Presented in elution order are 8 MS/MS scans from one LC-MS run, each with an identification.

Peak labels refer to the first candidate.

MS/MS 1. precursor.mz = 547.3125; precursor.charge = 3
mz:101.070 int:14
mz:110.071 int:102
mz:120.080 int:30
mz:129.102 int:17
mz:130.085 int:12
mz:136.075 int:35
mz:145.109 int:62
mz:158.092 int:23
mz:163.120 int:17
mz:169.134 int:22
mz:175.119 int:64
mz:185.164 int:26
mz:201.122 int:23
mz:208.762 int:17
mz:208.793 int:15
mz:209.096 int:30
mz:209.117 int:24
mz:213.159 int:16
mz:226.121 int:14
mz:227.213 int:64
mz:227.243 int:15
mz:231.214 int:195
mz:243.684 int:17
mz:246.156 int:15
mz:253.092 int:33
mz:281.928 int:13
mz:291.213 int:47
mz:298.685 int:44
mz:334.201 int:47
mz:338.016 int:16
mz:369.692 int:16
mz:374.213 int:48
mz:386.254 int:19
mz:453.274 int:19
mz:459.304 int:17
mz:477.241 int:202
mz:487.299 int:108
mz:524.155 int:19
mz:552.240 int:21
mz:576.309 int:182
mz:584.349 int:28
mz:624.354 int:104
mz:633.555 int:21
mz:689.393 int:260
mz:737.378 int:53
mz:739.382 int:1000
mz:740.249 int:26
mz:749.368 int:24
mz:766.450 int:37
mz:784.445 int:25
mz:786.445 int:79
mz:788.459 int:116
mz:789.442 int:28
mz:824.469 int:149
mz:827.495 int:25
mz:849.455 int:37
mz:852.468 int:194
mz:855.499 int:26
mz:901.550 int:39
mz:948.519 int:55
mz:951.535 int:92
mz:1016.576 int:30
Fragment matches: b5 (739.382) | y7 (689.393) | y5 (477.241) | b6 (852.468) | y6 (576.309) | a6 (824.469) | y8 (788.459) | b3 (487.299) | b4 (624.354) | immonium H (110.071) | b7 (951.535) | y1 (175.119) | cleaved tag (145.109) | b2 (374.213) | y9 (901.550) | HD internal (253.092) | y10 (1016.576) | IV-CO internal (185.164) | y1-NH3 (158.092) | a3 (459.304) | IV internal (213.159) | b1 (246.156) | immonium Q (101.070)
Best match: [+144.1021]-TQIHDIVLVGGSTR
Probability: 99%

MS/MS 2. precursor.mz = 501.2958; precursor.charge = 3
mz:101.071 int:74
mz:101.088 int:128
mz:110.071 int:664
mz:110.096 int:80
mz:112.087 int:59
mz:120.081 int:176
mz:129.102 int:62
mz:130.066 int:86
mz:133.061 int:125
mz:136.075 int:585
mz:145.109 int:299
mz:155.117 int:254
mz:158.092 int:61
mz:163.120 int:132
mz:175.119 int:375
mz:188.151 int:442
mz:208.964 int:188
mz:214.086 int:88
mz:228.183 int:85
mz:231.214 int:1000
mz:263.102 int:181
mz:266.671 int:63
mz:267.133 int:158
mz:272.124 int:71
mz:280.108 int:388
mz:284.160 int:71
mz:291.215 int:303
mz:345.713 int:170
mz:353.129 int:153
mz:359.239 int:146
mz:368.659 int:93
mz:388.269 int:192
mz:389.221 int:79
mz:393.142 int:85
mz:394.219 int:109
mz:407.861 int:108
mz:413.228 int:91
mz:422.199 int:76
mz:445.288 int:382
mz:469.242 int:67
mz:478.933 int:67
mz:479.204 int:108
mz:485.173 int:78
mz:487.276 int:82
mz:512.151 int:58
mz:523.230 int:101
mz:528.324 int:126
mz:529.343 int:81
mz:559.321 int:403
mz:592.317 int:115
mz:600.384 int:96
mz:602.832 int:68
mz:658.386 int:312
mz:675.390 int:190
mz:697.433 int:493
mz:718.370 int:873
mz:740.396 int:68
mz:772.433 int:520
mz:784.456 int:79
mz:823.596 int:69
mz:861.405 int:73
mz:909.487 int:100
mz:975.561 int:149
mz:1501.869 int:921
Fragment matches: prec (1501.869) | y6 (697.433) | y1 (175.119) | cleaved tag (145.109) | b4-H2O++ (394.219) | y5 (600.384) | b6++ (487.276) | y4 (529.343) | y7 (784.456) | immonium Q (101.071) | b2++ (266.671) | y1-NH3 (158.092) | immonium R-NH3 (112.087)
Best match: [+144.1021]-DK[+144.1021]WSPALQIR
Probability: 90%

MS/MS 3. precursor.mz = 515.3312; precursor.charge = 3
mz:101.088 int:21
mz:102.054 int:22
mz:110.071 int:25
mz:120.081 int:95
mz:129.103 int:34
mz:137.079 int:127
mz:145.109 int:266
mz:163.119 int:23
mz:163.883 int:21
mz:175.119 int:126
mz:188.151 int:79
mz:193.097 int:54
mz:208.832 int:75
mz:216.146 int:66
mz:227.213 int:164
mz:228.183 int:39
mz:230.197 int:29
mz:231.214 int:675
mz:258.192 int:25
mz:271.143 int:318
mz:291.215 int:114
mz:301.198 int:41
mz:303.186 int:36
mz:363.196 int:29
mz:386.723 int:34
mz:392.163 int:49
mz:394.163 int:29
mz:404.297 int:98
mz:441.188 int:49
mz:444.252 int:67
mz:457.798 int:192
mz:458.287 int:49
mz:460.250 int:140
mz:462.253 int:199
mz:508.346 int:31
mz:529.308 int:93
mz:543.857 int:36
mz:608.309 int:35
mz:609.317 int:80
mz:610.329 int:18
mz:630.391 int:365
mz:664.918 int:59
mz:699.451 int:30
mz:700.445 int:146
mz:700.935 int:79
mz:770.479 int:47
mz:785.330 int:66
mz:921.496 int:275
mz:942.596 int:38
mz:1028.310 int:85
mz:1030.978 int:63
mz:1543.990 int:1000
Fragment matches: y4 (630.391) | cleaved tag (145.109) | b6++ (457.798) | y1 (291.215) | y2 (404.297) | b4 (529.308) | a1 (188.151) | b1 (216.146) | y9++ (664.918) | y7++ (543.857) | y6++ (508.346) | immonium E (102.054)
Best match: [+144.1021]-ALEALK[+144.1021]PELK[+144.1021]
Probability: 99%

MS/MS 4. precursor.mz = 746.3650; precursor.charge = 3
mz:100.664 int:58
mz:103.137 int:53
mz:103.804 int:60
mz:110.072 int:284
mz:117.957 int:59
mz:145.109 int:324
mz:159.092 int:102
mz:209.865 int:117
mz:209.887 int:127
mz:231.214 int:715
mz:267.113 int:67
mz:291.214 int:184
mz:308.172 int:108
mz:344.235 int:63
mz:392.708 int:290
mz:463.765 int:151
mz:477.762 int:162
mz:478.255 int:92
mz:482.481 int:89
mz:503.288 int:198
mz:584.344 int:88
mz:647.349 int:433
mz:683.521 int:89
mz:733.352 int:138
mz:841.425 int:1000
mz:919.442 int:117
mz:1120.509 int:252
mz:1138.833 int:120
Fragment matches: b6 (841.425) | b4 (647.349) | cleaved tag (145.109) | b5++ (392.708) | immonium H (110.072) | y1 (291.214) | b7++ (477.762) | b1 (308.172) | immonium W (159.092)
Best match: [+144.1021]-YPIEHGIVSNWDDM[+15.9949]EK[+144.1021]
Probability: 90%

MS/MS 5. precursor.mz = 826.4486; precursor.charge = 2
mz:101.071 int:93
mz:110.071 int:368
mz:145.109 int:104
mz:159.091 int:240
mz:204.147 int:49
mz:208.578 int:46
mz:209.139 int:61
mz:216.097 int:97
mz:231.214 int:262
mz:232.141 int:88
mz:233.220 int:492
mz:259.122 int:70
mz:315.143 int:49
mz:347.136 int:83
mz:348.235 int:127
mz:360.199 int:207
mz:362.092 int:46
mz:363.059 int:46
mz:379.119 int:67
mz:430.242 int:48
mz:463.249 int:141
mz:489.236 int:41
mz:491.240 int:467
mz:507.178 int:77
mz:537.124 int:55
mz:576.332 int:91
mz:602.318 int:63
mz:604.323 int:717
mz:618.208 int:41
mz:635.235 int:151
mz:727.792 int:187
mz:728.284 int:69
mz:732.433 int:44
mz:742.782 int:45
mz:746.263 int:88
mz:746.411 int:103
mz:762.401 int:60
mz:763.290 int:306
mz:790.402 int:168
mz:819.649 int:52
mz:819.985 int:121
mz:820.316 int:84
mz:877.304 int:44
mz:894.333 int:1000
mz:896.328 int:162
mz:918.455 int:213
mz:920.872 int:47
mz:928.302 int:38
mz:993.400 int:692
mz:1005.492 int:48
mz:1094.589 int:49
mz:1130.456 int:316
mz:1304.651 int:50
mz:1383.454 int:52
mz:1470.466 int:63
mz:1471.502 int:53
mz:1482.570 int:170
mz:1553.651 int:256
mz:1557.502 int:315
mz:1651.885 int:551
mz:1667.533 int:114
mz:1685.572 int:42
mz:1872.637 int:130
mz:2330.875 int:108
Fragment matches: prec (1651.885) | y2 (348.235) | cleaved tag (145.109) | immonium Q (101.071) | b11 (1304.651) | y9 (1094.589) | b3 (430.242) | y6 (732.433)
Best match: [+144.1021]-EGVQSFQGVLDGK[+144.1021]
Probability: 90%

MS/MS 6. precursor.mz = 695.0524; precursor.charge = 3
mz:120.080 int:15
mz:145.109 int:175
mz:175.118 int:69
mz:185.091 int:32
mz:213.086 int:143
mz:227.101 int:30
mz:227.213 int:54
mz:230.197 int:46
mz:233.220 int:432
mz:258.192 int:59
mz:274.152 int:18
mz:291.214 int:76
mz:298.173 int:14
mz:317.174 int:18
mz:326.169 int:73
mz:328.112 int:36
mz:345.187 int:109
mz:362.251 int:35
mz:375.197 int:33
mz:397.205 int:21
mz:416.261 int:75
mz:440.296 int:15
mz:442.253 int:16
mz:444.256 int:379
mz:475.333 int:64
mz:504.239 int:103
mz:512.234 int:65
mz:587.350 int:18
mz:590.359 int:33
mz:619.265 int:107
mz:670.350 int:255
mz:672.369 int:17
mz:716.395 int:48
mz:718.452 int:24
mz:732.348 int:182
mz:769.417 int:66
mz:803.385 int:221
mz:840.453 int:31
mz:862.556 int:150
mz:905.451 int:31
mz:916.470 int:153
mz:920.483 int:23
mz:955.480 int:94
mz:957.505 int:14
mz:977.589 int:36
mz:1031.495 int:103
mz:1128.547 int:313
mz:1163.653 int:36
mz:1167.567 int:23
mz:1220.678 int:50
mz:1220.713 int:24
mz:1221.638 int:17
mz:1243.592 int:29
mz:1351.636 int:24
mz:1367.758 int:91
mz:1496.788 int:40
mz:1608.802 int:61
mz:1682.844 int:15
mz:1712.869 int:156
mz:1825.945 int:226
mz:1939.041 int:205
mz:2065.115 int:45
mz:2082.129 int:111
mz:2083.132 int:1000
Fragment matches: prec (2083.132) | y13 (1825.945) | cleaved tag (145.109) | y12 (1712.869) | y5 (862.556) | y9 (1367.758) | y1 (291.214) | y3 (475.333) | b11 (1608.802) | b1 (258.192) | y8 (1220.678) | b5 (716.395) | a1 (230.197) | y10 (1496.788) | y6 (977.589) | y7 (1163.653) | y2 (362.251) | y4 (590.359) | b7 (920.483) | b4 (587.350) | b3-H2O (440.296) | immonium F (120.080)
Best match: [+144.1021]-ILSEEFGWDK[+144.1021]DLAK[+144.1021]
Probability: 99%
Probably co-isolated: [+144.1021]-EAVPEVADPDLALDEAER [z=3] - y1 (175.118) | b2 (345.187) | y3 (375.197) | b3 (444.256) | y4 (504.239) | y5 (619.265) | b5 (670.350) | y6 (732.348) | b6 (769.417) | y7 (803.385) | b7 (840.453) | y8 (916.470) | b8 (955.480) | y9 (1031.495) | y10 (1128.547)

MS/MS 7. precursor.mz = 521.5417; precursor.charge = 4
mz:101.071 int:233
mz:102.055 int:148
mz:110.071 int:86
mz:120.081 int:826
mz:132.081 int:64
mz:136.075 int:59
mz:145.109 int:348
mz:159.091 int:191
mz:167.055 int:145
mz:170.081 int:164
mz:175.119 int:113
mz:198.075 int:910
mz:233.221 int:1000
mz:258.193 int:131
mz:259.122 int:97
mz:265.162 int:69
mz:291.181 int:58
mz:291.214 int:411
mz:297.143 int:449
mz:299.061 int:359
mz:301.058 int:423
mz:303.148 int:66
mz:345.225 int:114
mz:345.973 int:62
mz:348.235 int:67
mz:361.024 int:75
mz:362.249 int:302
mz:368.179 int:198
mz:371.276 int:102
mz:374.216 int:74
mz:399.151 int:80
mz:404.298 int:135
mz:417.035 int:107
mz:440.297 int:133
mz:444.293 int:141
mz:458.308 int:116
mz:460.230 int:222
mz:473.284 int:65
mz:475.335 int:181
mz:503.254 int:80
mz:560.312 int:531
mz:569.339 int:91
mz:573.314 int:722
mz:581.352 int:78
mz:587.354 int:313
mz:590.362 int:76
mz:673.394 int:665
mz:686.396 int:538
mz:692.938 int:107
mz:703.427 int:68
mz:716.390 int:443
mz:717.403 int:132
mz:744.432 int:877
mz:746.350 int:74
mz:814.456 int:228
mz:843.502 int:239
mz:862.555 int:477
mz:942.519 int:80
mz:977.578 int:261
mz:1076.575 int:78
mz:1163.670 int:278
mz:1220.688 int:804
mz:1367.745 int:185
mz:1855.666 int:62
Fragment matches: immonium F (120.081) | y8 (1220.688) | y5 (862.555) | b5 (716.390) | y1 (291.214) | cleaved tag (145.109) | b4 (587.354) | y2 (362.249) | y7 (1163.670) | y6 (977.578) | immonium W (159.091) | y9 (1367.745) | y3 (475.335) | immonium E (102.055) | b3-H2O (440.297) | b1 (258.193) | b3 (458.308) | y2-NH3 (345.225) | b2 (371.276) | b4-H2O (569.339) | DK[+144.1021]D internal (503.254) | y4 (590.362)
Best match: [+144.1021]-ILSEEFGWDK[+144.1021]DLAK[+144.1021]
Probability: 99%

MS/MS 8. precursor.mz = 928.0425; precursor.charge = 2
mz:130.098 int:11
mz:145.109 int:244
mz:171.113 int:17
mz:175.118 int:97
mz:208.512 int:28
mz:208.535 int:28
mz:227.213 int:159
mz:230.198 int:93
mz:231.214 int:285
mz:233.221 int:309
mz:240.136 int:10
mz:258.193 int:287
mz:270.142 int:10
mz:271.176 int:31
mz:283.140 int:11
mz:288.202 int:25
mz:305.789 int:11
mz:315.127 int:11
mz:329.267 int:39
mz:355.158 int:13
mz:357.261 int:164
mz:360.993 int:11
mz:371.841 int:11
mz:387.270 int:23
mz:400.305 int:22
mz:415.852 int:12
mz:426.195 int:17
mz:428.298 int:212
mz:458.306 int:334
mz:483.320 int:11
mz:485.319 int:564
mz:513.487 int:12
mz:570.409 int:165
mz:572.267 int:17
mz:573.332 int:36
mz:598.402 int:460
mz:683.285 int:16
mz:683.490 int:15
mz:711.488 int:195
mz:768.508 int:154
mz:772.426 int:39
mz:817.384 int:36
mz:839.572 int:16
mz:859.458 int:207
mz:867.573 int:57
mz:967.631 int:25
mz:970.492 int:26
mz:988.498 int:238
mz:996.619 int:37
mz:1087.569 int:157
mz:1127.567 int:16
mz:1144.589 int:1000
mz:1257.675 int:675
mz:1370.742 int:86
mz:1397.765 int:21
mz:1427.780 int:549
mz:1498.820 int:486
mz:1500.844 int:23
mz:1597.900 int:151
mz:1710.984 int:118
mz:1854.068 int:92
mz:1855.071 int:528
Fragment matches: y11 (1144.589) | y12 (1257.675) | b4 (485.319) | y14 (1427.780) | prec (1855.071) | y15 (1498.820) | b5 (598.402) | y4 (458.306) | b1 (258.193) | cleaved tag (145.109) | y9 (988.498) | b3 (428.298) | y8 (859.458) | b6 (711.488) | a5 (570.409) | b2 (357.261) | y10 (1087.569) | b7 (768.508) | y1 (175.118) | a1 (230.198) | b8 (867.573) | y7 (772.426) | a2 (329.267) | b9 (996.619) | y5 (573.332) | y2-NH3 (271.176) | y9-H2O (970.492) | y2 (288.202) | y3 (387.270) | a3 (400.305) | b13 (1397.765) | VA internal (171.113) | y11-NH3 (1127.567) | a6 (683.490) | AQD internal (315.127)
Best match: [+144.1021]-LVAGLLGVESAQDAVIR
Probability: 99%

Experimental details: Species in the dataset: Triticum aestivum and Triticum turgidum subsp. durum. Amylase/trypsin inhibitors (ATIs) were silenced in common wheat (Bobwhite, by RNAi) and durum wheat (Svevo, by CRISPR-Cas9 editing), and controls and silenced lines were compared by several LC-MS/MS quantitation approaches. In this iTRAQ dataset each durum or common wheat repetition combined the control cultivar (two channels) and one silenced line (two channels) in a 4-plex, fractionated into 12 high-pH fractions. The digest was prepared with trypsin. MS used: Q Exactive HF.